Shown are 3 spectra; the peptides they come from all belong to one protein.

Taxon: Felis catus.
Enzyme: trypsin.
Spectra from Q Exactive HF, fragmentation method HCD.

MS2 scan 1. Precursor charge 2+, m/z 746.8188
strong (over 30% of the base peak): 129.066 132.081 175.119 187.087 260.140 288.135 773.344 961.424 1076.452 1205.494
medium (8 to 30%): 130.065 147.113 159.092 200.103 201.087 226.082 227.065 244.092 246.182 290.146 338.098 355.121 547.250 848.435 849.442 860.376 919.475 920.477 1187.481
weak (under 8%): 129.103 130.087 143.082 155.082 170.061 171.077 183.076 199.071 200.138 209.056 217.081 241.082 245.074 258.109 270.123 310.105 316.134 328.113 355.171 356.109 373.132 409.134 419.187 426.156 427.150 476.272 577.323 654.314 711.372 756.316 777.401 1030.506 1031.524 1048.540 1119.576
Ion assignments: y1 +R 175.119; y2 +D 290.146; y3 +E 419.187; y4 +Q 547.250; y6 +PE 773.344; y7 +S 860.376; y8 +T 961.424; y9 +D 1076.452; y10 +E 1205.494; b2 +TW 288.135; y6-NH3 756.316; y10-H2O 1187.481; b2-H2O 270.123; a2 260.140; int DT-H2O 199.071; int DT 217.081; int EQ 258.109; W immonium 159.092
Possible identities: {"TWEDTSPEQEDR": "99%"}

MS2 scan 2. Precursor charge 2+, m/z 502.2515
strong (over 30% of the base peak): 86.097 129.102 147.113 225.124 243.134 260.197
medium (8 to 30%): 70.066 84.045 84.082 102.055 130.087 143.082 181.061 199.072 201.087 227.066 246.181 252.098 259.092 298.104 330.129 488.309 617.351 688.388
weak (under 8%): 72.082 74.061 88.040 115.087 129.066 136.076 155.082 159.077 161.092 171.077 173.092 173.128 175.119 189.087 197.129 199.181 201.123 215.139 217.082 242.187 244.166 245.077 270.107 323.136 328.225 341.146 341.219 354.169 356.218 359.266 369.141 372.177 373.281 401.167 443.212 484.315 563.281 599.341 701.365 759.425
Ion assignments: y1 +K 147.113; y2 +V 246.181; y3 +I 359.266; y4 +E 488.309; y5 +E 617.351; y6 +A 688.388; y7 +A 759.425; b2 +ED 245.077; y1-H2O 129.102; y1-NH3 130.087; y5-H2O 599.341; b2-H2O 227.066; b3-H2O 298.104; b4-H2O 369.141; a1 102.055; a2 217.082; int AA-CO 115.087; int AA 143.082; int AE-CO 173.092; int AE 201.087; int EI-CO 215.139; int EI-H2O 225.124; int EI 243.134; int EE 259.092; int AEE 330.129; int EEI-H2O 354.169; int EEI 372.177; int AAEE 401.167; int AEEI 443.212; V immonium 72.082; E-H2O immonium 84.045; K-NH3 immonium 84.082; L/I immonium 86.097; D immonium 88.040
Possible identities: {"EDAAEEIVK": "99%"}

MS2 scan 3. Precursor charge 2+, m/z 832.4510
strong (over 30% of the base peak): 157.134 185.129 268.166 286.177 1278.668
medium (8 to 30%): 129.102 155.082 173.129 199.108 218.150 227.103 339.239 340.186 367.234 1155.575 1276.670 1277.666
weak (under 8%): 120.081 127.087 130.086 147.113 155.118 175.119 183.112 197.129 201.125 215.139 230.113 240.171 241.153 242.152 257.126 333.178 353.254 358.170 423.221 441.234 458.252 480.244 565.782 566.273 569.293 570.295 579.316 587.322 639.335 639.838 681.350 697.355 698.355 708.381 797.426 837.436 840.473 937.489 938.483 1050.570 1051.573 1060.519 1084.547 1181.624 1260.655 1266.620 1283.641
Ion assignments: y1 +R 175.119; y7 840.473; y9 +ED 1084.547; y10 +A 1155.575; y11 +Q 1283.641; b2 +GP 155.082; b3 +L 268.166; y8-H2O 937.489; y8-NH3 938.483; y10-H2O++ 569.293; y11-NH3 1266.620; a2 127.087; a3 240.171
Possible identities: {"GPLIQAEDTSQHLVR": "99%"}

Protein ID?
Microtubule associated protein 1A (MAP1A, A0ABI7Z5R3).